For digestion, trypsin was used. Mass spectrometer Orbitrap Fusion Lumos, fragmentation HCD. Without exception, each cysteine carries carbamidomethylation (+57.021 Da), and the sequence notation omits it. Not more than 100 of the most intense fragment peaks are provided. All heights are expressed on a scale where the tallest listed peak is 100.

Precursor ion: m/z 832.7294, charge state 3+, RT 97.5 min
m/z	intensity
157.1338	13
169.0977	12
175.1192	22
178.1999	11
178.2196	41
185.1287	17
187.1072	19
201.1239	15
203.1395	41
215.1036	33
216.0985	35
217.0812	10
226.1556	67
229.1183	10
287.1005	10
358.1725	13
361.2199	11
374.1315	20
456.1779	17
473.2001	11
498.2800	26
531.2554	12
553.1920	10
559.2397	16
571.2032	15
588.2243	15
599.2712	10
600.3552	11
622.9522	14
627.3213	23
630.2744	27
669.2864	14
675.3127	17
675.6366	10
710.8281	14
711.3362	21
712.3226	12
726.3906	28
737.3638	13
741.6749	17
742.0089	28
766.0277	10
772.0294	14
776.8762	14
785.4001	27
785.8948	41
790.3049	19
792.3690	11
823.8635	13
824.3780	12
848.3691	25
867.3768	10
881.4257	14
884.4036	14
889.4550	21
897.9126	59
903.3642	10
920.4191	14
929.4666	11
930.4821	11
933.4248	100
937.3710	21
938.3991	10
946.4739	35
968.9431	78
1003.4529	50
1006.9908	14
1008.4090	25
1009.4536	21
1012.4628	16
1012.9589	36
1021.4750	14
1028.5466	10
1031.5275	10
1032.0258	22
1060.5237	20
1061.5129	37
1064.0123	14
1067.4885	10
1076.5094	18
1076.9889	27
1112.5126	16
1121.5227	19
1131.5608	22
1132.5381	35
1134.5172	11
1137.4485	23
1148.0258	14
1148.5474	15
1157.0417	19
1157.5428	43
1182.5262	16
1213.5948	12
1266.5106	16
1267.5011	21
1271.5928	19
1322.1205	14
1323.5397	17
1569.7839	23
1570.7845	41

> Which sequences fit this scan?
* ADDKEACFAEEGPKFVAASQAALA (prob. 0.99)

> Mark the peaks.
203.14 = y2, 559.24 = b5, 630.27 = b6, 790.30 = b7, 937.37 = b8, 1008.41 = b9, 1137.45 = b10, 1266.51 = b11, 1323.54 = b12, 848.37 = b15 2+, 897.91 = b16 2+, 933.42 = b17 2+, 968.94 = b18 2+, 1012.46 = b19 2+, 185.13 = y2-H2O, 1003.45 = b19-H2O 2+, 1067.49 = b20-H2O 2+, 358.17 = int. AASQ, 1012.96 = b19 2+ M+1

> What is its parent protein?
Albumin (ALB, Q28522), residues 577 to 600; the same sequence is also encoded elsewhere (other genes: 1).

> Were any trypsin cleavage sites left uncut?
Yes; the enzyme missed 2, after K4 and K14.